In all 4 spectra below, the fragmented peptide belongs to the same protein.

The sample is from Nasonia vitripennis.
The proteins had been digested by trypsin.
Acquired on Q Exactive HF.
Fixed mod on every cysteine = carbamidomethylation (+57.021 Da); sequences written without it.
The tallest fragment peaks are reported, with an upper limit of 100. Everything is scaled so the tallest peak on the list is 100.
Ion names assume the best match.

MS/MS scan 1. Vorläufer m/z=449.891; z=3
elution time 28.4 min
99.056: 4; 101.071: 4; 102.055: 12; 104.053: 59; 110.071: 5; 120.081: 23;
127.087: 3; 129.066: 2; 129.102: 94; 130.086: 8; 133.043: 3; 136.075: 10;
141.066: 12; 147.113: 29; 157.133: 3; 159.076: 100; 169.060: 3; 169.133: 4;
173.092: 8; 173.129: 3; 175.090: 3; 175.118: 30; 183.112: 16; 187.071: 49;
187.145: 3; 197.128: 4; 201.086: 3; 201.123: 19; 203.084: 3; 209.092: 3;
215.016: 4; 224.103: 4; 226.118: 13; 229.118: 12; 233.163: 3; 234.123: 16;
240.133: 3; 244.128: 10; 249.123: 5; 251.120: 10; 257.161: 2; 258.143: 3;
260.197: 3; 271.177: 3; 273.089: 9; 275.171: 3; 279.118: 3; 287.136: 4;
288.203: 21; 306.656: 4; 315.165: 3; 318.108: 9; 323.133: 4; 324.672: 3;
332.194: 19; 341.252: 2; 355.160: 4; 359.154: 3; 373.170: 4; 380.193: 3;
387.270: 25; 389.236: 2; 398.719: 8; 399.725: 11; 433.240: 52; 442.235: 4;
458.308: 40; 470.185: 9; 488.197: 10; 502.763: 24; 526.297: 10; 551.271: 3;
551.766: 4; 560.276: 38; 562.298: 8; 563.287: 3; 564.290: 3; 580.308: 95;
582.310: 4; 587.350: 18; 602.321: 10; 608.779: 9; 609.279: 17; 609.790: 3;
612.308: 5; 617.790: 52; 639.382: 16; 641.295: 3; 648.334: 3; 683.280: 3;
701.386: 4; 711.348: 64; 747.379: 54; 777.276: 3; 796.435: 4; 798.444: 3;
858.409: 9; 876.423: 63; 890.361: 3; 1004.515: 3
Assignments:
y_1+ +R 175.118
y_2+ +I 288.203
y_3+ +V 387.270
y_4+ +A 458.308
y_5+ +E 587.350
y_6+ +C 747.379
y_7+ +E 876.423
y_8+ +K 1004.515
y_8++ 502.763
y_9++ +D 560.276
y_10++ +D 617.790
b_2+ +LD 229.118
b_7+ 890.361
y_2-NH3+ 271.177
y_7-H2O+ 858.409
y_9-H2O++ 551.271
y_9-NH3++ 551.766
y_10-H2O++ 608.779
y_10-NH3++ 609.279
a_2+ 201.123
int DKE-H2O 355.160
int DDK 359.154
int DKE 373.170
int DDKE 488.197
imm E 102.055
imm C(cam) 133.043
Rank 1: LDDKECEAVIR - 99%

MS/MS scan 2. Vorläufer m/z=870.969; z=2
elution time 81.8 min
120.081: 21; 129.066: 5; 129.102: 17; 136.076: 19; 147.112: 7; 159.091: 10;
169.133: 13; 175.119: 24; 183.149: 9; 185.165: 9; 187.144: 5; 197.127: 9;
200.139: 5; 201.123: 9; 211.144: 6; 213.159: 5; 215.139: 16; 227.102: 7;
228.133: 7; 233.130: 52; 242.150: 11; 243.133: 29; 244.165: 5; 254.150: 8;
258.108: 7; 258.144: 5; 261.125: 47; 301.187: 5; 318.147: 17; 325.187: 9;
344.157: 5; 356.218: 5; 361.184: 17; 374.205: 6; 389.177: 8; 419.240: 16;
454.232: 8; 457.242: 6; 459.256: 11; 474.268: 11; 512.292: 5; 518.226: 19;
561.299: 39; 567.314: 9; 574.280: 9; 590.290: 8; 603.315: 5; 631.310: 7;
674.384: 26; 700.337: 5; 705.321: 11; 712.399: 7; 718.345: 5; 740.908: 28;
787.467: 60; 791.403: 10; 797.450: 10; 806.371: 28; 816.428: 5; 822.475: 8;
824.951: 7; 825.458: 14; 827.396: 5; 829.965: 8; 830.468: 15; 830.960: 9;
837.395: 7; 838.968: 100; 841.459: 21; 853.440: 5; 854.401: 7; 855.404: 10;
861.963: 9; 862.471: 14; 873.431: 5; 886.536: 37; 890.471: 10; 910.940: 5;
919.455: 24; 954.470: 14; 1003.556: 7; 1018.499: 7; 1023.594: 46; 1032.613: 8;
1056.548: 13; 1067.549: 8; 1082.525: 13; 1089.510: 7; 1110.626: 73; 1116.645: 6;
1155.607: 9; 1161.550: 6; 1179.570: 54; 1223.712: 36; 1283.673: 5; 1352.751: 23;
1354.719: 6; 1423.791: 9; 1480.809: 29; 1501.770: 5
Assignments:
y_1+ +R 175.119
y_3+ +GE 361.184
y_4+ +L 474.268
y_5+ +S 561.299
y_6+ +L 674.384
y_7+ +L 787.467
y_8+ +V 886.536
y_9+ +H 1023.594
y_10+ +S 1110.626
y_11+ +L 1223.712
y_12+ +E 1352.751
y_13+ +A 1423.791
y_13++ 712.399
y_14+ +G 1480.809
y_14++ 740.908
y_15++ +L 797.450
b_2+ +M(ox)L 261.125
b_3+ +G 318.147
b_5+ +AE 518.226
b_6+ +L 631.310
b_7+ +S 718.345
b_8+ +H 855.404
b_9+ +V 954.470
b_10+ +L 1067.549
y_3-NH3+ 344.157
y_4-NH3+ 457.242
b_2-CH4SO+ 197.127
b_3-CH4SO+ 254.150
b_4-CH4SO+ 325.187
b_5-CH4SO+ 454.232
b_6-CH4SO+ 567.314
b_7-H2O+ 700.337
b_8-CH4SO+ 791.403
b_8-H2O+ 837.395
b_9-CH4SO+ 890.471
b_10-CH4SO+ 1003.556
b_11-CH4SO+ 1116.645
a_2+ 233.130
a_6+ 603.315
precursor-CH4SO++ 838.968
precursor-H2O++ 861.963
int GA 129.066
int VL-CO 185.165
int LS 201.123
int VL 213.159
int EL-CO 215.139
int LGA 242.150
int EL 243.133
int GAE 258.108
int SLG 258.144
precursor-H2O++ iso1 862.471
Rank 1: M(ox)LGAELSHVLLSLGER - 99%

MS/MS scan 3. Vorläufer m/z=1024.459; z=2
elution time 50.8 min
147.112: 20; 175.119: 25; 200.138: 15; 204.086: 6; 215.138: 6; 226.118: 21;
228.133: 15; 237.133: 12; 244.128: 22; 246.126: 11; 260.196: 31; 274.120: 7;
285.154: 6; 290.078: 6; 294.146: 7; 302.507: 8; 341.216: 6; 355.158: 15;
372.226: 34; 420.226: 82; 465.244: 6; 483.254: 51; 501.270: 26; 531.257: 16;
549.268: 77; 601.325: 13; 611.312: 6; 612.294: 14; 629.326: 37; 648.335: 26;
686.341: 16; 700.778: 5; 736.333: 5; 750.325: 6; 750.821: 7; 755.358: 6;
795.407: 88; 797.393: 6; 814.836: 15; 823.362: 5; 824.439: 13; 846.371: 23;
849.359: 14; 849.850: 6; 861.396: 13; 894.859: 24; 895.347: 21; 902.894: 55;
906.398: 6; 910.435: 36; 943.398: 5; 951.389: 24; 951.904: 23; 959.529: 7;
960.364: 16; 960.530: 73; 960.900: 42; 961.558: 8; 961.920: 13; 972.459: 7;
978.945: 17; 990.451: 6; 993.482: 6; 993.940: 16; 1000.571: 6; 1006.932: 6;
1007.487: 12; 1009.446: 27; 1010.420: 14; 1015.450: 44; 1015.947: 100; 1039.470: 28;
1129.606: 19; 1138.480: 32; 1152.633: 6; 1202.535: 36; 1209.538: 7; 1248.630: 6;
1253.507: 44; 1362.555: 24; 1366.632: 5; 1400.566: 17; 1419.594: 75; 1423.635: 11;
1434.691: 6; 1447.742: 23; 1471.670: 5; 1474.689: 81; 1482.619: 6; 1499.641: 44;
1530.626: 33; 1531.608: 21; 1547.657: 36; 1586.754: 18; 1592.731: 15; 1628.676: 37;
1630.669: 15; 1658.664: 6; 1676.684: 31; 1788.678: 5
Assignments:
y_1+ +K 147.112
y_2+ +L 260.196
y_3+ +C 420.226
y_4+ +E 549.268
y_5+ +V 648.335
y_6+ +F 795.407
y_7+ +D 910.435
y_8+ +E 1039.470
y_9+ +Y 1202.535
y_10+ +C 1362.555
y_11+ +G 1419.594
y_12+ +Q 1547.657
y_13+ +E 1676.684
y_14++ +K 902.894
b_2+ +KD 244.128
b_3+ +K 372.226
b_4+ +E 501.270
b_5+ +Q 629.326
b_6+ +G 686.341
b_7+ +C 846.371
b_8+ +Y 1009.446
b_9+ +E 1138.480
b_10+ +D 1253.507
b_11+ +F 1400.566
b_12+ +V 1499.641
b_12++ 750.325
b_13+ +E 1628.676
b_13++ 814.836
b_14++ +C 894.859
b_15++ +L 951.389
y_4-H2O+ 531.257
y_12-NH3+ 1530.626
y_13-H2O+ 1658.664
y_15-NH3++ 951.904
b_2-H2O+ 226.118
b_4-H2O+ 483.254
b_5-H2O+ 611.312
b_5-NH3+ 612.294
b_12-NH3+ 1482.619
a_5+ 601.325
precursor-H2O++ 1015.450
precursor-NH3++ 1015.947
int CL-CO 246.126
int CL 274.120
int EC 290.078
b_12++ iso1 750.821
Rank 1: KDKEQGCYEDFVECLK - 99%

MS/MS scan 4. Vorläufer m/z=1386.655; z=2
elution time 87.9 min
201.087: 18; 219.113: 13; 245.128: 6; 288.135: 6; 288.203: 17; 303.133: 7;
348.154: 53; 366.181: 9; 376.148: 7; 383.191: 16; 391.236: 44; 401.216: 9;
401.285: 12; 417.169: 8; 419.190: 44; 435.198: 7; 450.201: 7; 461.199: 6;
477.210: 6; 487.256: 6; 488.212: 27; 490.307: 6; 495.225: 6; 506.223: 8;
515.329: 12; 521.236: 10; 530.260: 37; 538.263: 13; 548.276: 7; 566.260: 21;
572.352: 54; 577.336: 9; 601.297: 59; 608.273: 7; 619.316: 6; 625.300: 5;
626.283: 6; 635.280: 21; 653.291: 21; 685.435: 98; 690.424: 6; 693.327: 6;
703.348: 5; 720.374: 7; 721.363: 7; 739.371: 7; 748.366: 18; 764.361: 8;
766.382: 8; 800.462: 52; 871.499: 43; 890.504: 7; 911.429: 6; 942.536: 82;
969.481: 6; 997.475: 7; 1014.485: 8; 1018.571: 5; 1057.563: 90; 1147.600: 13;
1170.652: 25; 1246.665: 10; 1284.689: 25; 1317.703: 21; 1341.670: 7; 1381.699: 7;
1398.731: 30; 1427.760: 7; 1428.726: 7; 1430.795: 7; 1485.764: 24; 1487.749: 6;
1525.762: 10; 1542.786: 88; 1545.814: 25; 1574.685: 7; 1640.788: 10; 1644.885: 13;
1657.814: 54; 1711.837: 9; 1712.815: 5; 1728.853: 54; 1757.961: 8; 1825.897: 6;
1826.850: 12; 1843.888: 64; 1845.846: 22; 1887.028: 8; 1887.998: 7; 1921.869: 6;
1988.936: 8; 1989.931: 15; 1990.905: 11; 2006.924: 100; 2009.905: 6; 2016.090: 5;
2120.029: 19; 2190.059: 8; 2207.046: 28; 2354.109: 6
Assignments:
y_2+ +LR 288.203
y_3+ +L 401.285
y_4+ +N 515.329
y_5+ +G 572.352
y_6+ +L 685.435
y_7+ +D 800.462
y_8+ +A 871.499
y_9+ +A 942.536
y_10+ +D 1057.563
y_11+ +I 1170.652
y_12+ +N 1284.689
y_13+ +N 1398.731
y_14+ +S 1485.764
y_15+ +G 1542.786
y_16+ +D 1657.814
y_17+ +A 1728.853
y_18+ +D 1843.888
y_19+ +Y 2006.924
y_20+ +I 2120.029
y_21+ +S 2207.046
y_22+ +F 2354.109
b_2+ +AE 201.087
b_3+ +F 348.154
b_4+ +A 419.190
b_5+ +F 566.260
b_6+ +S 653.291
b_7+ +I 766.382
y_13-NH3+ 1381.699
y_15-NH3+ 1525.762
y_16-NH3+ 1640.788
y_17-NH3+ 1711.837
y_18-NH3+ 1826.850
y_19-H2O+ 1988.936
b_6-H2O+ 635.280
b_7-H2O+ 748.366
b_8-H2O+ 911.429
a_5+ 538.263
a_6+ 625.300
int FA 219.113
int FAF 366.181
int EFAF 495.225
y_19-H2O+ iso1 1989.931
Rank 1: AEFAFSIYDADGSNNIDAADLGNLLR - 99%

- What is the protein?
  Myosin light chain alkali (A0A7M7HFB4).

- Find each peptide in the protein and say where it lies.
  AEFAFSIYDADGSNNIDAADLGNLLR (12-37), KDKEQGCYEDFVECLK (76-91), MLGAELSHVLLSLGER (101-116), LDDKECEAVIR (117-127).

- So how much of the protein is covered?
  In residues: 69 of 150, or 46%.